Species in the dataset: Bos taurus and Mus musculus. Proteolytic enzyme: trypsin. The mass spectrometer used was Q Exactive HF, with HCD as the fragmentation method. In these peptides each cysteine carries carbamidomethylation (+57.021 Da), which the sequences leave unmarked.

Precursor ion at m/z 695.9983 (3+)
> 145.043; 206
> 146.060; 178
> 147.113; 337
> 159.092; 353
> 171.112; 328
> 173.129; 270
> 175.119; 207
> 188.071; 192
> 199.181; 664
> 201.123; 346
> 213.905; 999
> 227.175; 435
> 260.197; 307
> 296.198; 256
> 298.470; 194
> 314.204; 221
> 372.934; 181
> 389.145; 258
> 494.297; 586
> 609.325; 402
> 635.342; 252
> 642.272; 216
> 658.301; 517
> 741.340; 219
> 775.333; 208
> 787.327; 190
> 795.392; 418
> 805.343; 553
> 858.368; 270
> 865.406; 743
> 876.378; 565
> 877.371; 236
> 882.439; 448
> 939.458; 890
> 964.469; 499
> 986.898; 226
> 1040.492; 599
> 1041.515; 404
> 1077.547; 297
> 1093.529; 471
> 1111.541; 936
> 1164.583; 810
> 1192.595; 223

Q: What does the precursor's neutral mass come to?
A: It comes to 2084.973 Da, via (m/z − 1.00728) × 3.

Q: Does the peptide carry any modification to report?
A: Yes. Present: oxidation on M8.

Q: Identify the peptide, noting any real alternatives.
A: LGVTDDGM(ox)AVATGSWDSFLK (confident, 99%)

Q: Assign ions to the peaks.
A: 1111.541 (y10+); 939.458 (y8+); 865.406 (y7-NH3+); 1040.492 (y9+); 494.297 (y4+); 876.378 (b9+); 805.343 (b8+); 658.301 (b7+); 1093.529 (y10-H2O+); 882.439 (y7+); 795.392 (y6+); 609.325 (y5+); 159.092 (immonium W); 201.123 (internal-VT); 147.113 (y1+); 171.112 (b2+); 260.197 (y2+); 858.368 (y16++); 173.129 (internal-VT-CO); 389.145 (internal-SWD); 1192.595 (y11-H2O+); 741.340 (b8-CH4SO+); 787.327 (b8-H2O+)

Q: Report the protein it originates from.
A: Guanine nucleotide-binding protein G(I)/G(S)/G(T) subunit beta-2 (GNB2, P11017, Bos taurus), residues 318 to 337 (other genes whose proteins hold it: 2).

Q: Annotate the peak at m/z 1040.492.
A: m/z: 1040.492 | Ion: y9+ | Description: the last 9 residues (TGSWDSFLK), charge 1+

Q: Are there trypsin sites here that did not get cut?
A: Missed cleavages: none.